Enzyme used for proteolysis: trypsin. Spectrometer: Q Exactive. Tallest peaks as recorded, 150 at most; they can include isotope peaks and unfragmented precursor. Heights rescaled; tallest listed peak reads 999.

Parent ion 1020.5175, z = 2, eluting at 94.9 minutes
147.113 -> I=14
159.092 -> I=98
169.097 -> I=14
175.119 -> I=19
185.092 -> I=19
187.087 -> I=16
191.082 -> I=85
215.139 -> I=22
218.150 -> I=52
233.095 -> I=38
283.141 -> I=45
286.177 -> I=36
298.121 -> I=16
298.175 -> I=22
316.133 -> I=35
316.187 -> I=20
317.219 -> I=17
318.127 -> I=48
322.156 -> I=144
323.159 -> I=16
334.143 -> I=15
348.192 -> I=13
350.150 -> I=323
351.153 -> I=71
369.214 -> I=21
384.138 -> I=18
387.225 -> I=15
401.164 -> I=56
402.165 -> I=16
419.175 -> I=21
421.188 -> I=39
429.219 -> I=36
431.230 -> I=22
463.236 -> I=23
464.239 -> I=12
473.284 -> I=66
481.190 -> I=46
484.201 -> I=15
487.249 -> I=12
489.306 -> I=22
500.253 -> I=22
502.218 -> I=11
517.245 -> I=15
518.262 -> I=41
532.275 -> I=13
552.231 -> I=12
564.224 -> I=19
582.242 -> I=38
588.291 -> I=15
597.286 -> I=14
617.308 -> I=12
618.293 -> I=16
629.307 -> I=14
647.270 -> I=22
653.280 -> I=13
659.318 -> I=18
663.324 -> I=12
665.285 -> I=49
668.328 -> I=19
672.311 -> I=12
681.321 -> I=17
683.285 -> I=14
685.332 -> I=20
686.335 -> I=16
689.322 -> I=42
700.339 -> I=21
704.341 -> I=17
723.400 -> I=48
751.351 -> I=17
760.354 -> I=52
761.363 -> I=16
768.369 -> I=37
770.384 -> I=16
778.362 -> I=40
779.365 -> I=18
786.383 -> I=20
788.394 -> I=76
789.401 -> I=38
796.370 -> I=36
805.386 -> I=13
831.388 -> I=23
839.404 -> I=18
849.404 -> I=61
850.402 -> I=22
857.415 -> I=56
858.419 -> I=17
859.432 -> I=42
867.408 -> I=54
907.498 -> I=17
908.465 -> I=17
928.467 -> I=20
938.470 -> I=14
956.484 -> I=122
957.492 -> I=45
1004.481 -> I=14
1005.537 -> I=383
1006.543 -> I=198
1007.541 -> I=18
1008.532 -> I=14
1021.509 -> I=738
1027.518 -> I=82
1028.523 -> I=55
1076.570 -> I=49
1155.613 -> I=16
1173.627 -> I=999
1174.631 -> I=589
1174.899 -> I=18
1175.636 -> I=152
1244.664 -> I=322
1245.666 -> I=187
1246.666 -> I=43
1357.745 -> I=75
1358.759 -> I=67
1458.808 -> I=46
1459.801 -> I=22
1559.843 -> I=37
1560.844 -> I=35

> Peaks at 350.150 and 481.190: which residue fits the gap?
Gap of 131.040 observed, consistent with residue mass 131.040 for methionine (M).

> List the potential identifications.
YWMTTLAPAPGQSFTAVAK
Estimated confidence: 99%

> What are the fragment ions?
ion	m/z
y1	147.113
immonium W	159.092
internal-AP	169.097
internal-TL	215.139
y2	218.150
internal-MT	233.095
internal-PGQ	283.141
internal-TLA	286.177
internal-TTL-H2O	298.175
internal-MTT-H2O	316.133
internal-TTL	316.187
y3	317.219
internal-WM	318.127
a2	322.156
a2 M+1	323.159
internal-MTT	334.143
b2	350.150
b2 M+1	351.153
internal-TTLA	387.225
internal-WMT-H2O	401.164
internal-WMT-H2O M+1	402.165
internal-WMT	419.175
b3	481.190
y5	489.306
internal-PGQSF	517.245
b4-H2O	564.224
b4	582.242
internal-PGQSFT	618.293
b5	683.285
y7	723.400
b6-H2O	778.362
b6-H2O M+1	779.365
b6	796.370
b7-H2O	849.404
b7-H2O M+1	850.402
b7	867.408
y10	1005.537
y10 M+1	1006.543
y10 M+2	1007.541
y11	1076.570
y12-H2O	1155.613
y12	1173.627
y12 M+1	1174.631
y12 M+2	1175.636
y13	1244.664
y13 M+1	1245.666
y13 M+2	1246.666
y14	1357.745
y14 M+1	1358.759
y15	1458.808
y15 M+1	1459.801
y16	1559.843
y16 M+1	1560.844

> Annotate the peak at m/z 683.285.
m/z 683.285, ion b5, the first 5 residues (YWMTT), charge 1+.

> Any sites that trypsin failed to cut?
The peptide contains none.